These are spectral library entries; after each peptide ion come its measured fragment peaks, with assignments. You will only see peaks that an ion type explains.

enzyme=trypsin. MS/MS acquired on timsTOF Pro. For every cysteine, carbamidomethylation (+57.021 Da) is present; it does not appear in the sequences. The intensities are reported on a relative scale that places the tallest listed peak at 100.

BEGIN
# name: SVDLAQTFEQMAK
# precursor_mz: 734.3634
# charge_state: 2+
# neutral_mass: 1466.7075
302.133 (rel. int. 57.9) "b3",
349.188 (rel. int. 7.1) "y3",
387.222 (rel. int. 3.7) "a4",
415.219 (rel. int. 9.2) "b4",
458.259 (rel. int. 6.8) "a5",
460.221 (rel. int. 6.4) "y4-NH3",
468.244 (rel. int. 11.5) "b5-H2O",
477.247 (rel. int. 15.4) "y4",
486.255 (rel. int. 15.7) "b5",
506.221 (rel. int. 4.3) "internal QTFE",
596.301 (rel. int. 7.0) "b6-H2O",
606.288 (rel. int. 19.6) "y5",
614.319 (rel. int. 5.4) "b6",
697.354 (rel. int. 3.0) "b7-H2O",
715.363 (rel. int. 11.3) "b7",
753.358 (rel. int. 43.4) "y6",
854.405 (rel. int. 87.2) "y7",
982.463 (rel. int. 100.0) "y8",
1053.500 (rel. int. 92.5) "y9",
1166.589 (rel. int. 15.0) "y10",
1263.589 (rel. int. 10.6) "y11-H2O",
1281.611 (rel. int. 28.5) "y11"
END
Reliability: 99%

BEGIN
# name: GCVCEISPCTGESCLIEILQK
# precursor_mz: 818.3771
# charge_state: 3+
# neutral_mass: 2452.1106
388.258 (rel. int. 27.8) "y3",
403.162 (rel. int. 5.4) "internal CEI",
477.156 (rel. int. 7.8) "b4",
501.336 (rel. int. 18.5) "y4",
552.304 (rel. int. 6.5) "y9²⁺",
606.203 (rel. int. 28.5) "b5",
612.373 (rel. int. 8.8) "y5-H2O",
630.381 (rel. int. 17.4) "y5",
632.231 (rel. int. 11.8) "internal PCTGES",
691.294 (rel. int. 15.7) "a6",
701.274 (rel. int. 4.8) "b6-H2O",
719.287 (rel. int. 59.8) "b6",
743.463 (rel. int. 35.9) "y6",
775.886 (rel. int. 5.4) "y13²⁺",
806.318 (rel. int. 17.2) "b7",
856.547 (rel. int. 8.1) "y7",
858.923 (rel. int. 5.4) "y15-H2O²⁺",
867.927 (rel. int. 40.9) "y15²⁺",
1016.576 (rel. int. 16.2) "y8",
1103.617 (rel. int. 8.6) "y9",
1647.812 (rel. int. 100.0) "y14",
2136.991 (rel. int. 12.2) "y18"
END
Reliability: 99%

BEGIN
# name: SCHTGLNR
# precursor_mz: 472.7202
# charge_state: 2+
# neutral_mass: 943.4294
272.136 (rel. int. 4.4) "y2-NH3",
289.162 (rel. int. 3.1) "y2",
385.126 (rel. int. 12.2) "b3",
385.219 (rel. int. 3.4) "y3-NH3",
402.247 (rel. int. 10.4) "y3",
459.266 (rel. int. 31.0) "y4",
542.303 (rel. int. 10.1) "y5-H2O",
560.314 (rel. int. 100.0) "y5",
679.361 (rel. int. 21.3) "y6-H2O",
697.373 (rel. int. 44.3) "y6",
944.440 (rel. int. 11.4) "prec"
END
Reliability: 98%

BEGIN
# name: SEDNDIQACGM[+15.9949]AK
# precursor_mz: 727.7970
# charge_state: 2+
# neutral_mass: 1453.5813
345.100 (rel. int. 7.9) "internal DND",
365.092 (rel. int. 9.5) "internal CGM[+15.9949]",
391.166 (rel. int. 7.7) "y7²⁺",
446.148 (rel. int. 9.3) "b4",
518.241 (rel. int. 9.4) "y5-CH4SO",
543.161 (rel. int. 19.6) "b5-H2O",
561.179 (rel. int. 15.0) "b5",
582.235 (rel. int. 73.7) "y5",
646.266 (rel. int. 12.6) "a6",
653.276 (rel. int. 81.1) "y6",
674.266 (rel. int. 11.9) "b6",
675.272 (rel. int. 19.5) "y12-H2O²⁺",
718.791 (rel. int. 15.7) "prec-H2O²⁺",
764.306 (rel. int. 41.9) "y7-NH3",
781.330 (rel. int. 100.0) "y7",
894.424 (rel. int. 12.5) "y8",
1123.480 (rel. int. 19.2) "y10"
END
Reliability: 99%

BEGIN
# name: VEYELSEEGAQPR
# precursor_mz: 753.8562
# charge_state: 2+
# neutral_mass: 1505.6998
392.179 (rel. int. 15.0) "b3",
400.228 (rel. int. 15.1) "y3",
471.262 (rel. int. 8.8) "y4",
493.225 (rel. int. 13.7) "a4",
521.224 (rel. int. 8.5) "b4",
528.288 (rel. int. 33.3) "y5",
558.266 (rel. int. 7.9) "y10²⁺",
657.330 (rel. int. 28.4) "y6",
695.320 (rel. int. 5.4) "y12-H2O²⁺",
786.367 (rel. int. 28.0) "y7",
855.392 (rel. int. 6.9) "y8-H2O",
873.405 (rel. int. 100.0) "y8",
986.488 (rel. int. 56.4) "y9",
1278.594 (rel. int. 58.5) "y11"
END
Reliability: 99%

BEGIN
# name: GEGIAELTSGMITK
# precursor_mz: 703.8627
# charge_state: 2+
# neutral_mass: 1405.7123
244.092 (rel. int. 7.0) "b3",
300.154 (rel. int. 3.3) "internal EGI",
329.181 (rel. int. 6.5) "a4",
357.174 (rel. int. 4.8) "b4",
361.239 (rel. int. 5.8) "y3",
371.190 (rel. int. 5.4) "internal EGIA",
377.146 (rel. int. 3.1) "internal TSGM",
529.259 (rel. int. 6.9) "a6",
549.306 (rel. int. 6.2) "y5",
557.255 (rel. int. 5.9) "b6",
636.336 (rel. int. 38.0) "y6",
670.346 (rel. int. 10.4) "b7",
737.387 (rel. int. 52.0) "y7",
850.476 (rel. int. 38.1) "y8",
979.510 (rel. int. 41.0) "y9",
1032.535 (rel. int. 8.9) "y10-H2O",
1050.548 (rel. int. 100.0) "y10",
1220.654 (rel. int. 3.5) "y12"
END
Reliability: 99%